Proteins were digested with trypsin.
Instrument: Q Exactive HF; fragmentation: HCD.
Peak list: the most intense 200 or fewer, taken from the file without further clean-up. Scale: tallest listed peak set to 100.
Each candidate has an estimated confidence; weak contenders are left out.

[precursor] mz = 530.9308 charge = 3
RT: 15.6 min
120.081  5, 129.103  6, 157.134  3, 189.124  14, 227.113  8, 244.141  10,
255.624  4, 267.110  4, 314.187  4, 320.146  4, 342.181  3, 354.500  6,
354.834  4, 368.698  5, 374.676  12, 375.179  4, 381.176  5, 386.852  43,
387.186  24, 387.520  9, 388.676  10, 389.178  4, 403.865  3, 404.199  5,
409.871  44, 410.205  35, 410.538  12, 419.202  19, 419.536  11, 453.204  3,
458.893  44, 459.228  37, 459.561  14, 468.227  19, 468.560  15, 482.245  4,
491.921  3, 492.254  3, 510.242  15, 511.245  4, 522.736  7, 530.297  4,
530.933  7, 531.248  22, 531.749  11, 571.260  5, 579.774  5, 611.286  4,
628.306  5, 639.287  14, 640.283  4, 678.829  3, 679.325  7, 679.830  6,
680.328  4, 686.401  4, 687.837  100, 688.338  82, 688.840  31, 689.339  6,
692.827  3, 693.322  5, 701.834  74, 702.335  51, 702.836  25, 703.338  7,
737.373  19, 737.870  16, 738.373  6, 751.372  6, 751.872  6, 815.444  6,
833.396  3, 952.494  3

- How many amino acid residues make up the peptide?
  A total of 13 residues.

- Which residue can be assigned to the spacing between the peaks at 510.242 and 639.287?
  Spacing 129.045 -> glutamate (E), residue mass 129.043.

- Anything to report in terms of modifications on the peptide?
  Nope.

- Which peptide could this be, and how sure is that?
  {"SRHEEHERPPFVA": 0.99}

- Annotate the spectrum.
  120.081 is immonium F, 189.124 is y_2, 227.113 is b_2-NH3, 244.141 is b_2, 255.624 is b_4^2, 320.146 is b_5^2, 342.181 is internal PPF, 388.676 is b_6^2, 389.178 is b_6^2 iso1, 404.199 is y_10^3, 453.204 is b_7^2, 482.245 is a_4, 510.242 is b_4, 511.245 is b_4 iso1, 522.736 is b_8-NH3^2, 530.933 is precursor^3, 571.260 is b_9-NH3^2, 579.774 is b_9^2, 628.306 is b_10^2, 639.287 is b_5, 686.401 is y_6, 692.827 is b_11-H2O^2, 693.322 is b_11-NH3^2, 701.834 is b_11^2, 702.335 is b_11^2 iso1, 702.836 is b_11^2 iso2, 703.338 is b_11^2 iso3, 751.372 is b_12^2, 751.872 is b_12^2 iso1, 815.444 is y_7, 952.494 is y_8